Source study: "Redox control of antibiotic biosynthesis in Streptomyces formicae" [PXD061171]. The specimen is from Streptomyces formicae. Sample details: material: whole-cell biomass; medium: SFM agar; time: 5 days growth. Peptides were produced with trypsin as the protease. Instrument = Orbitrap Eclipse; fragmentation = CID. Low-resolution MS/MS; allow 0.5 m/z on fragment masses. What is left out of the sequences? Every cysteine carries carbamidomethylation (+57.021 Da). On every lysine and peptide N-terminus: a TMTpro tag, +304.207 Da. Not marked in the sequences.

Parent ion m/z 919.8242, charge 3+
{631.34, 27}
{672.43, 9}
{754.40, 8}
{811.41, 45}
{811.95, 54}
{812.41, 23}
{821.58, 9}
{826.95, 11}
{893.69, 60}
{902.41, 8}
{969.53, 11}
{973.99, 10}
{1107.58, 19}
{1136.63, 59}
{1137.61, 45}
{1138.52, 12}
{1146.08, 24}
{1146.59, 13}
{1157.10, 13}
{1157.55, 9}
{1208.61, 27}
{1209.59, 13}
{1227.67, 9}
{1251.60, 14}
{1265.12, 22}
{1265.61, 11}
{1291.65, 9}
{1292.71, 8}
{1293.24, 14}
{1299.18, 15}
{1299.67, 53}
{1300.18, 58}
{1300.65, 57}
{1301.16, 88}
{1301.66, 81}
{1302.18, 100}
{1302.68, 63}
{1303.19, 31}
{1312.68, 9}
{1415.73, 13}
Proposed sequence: YGGTEVKYN(+0.98)GEEYLVLSAR (more likely than not)
Precursor neutral mass: 2756.451 Da
Fragment ions:
- 821.58: y7
- 1136.63: y10
- 1251.60: y11
- 973.99: y14++
- 1146.08: y18++
- 672.43: b7++
- 754.40: b8++
- 811.41: b9++
- 1157.10: b15++
- 1137.61: y10 M+1